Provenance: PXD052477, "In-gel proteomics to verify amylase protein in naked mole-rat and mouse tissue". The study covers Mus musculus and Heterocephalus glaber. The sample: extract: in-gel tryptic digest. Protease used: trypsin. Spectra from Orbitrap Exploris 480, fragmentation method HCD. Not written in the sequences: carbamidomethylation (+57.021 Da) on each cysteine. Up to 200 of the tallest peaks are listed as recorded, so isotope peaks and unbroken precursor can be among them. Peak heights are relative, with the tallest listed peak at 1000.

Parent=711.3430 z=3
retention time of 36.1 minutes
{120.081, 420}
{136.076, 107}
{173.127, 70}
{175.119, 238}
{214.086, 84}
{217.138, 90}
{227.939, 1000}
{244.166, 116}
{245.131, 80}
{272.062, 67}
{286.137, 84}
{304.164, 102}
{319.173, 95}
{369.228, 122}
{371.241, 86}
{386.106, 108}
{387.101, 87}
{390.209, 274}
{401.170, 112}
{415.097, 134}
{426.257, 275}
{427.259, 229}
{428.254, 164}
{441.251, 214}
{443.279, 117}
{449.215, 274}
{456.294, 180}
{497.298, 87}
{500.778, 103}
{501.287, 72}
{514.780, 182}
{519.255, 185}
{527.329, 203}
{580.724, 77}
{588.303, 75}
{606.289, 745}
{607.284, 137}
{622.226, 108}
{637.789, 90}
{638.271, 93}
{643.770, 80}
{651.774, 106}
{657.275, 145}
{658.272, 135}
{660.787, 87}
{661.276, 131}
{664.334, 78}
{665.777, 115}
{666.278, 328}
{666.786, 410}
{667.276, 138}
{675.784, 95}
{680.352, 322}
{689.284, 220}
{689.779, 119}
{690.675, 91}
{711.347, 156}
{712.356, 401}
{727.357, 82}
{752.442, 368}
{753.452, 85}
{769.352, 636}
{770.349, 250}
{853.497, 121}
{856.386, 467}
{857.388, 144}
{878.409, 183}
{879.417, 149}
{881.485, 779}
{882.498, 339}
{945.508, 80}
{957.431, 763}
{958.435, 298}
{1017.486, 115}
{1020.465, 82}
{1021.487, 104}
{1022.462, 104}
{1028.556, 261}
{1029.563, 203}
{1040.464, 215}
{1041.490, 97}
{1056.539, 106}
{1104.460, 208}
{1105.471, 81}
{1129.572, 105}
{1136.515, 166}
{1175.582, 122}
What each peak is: 881.485 b8 | 957.431 y9 | 606.289 y6 | 769.352 y7 | 856.386 y8 | 120.081 immonium F | 752.442 b7 | 958.435 y9 iso1 | 390.209 y4 | 1028.556 b9 | 770.349 y7 iso1 | 175.119 y1 | 1040.464 y10-CH4SO | 441.251 b8^2 | 1104.460 y10 | 1029.563 b9 iso1 | 527.329 b5 | 519.255 y5 | 514.780 b9^2 | 456.294 b4 | 711.347 prec^3 | 857.388 y8 iso1 | 1175.582 b10 | 853.497 a8 | 136.076 immonium Y | 319.173 y3 | 753.452 b7 iso1 | 1105.471 y10 iso1 | 588.303 b10^2
Ranking:
  VSLRAPQEFM(ox)TSYSEAGSR	0.99
Modifications: oxidation on M10; Error: +3.2 ppm; Matched intensity: 48%; Bonds covered: 13 of 18; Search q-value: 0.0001; Observed mass: 2131.007 Da; Order not fixed by the main ion series: V1-R4, P6-Q7, G17-S18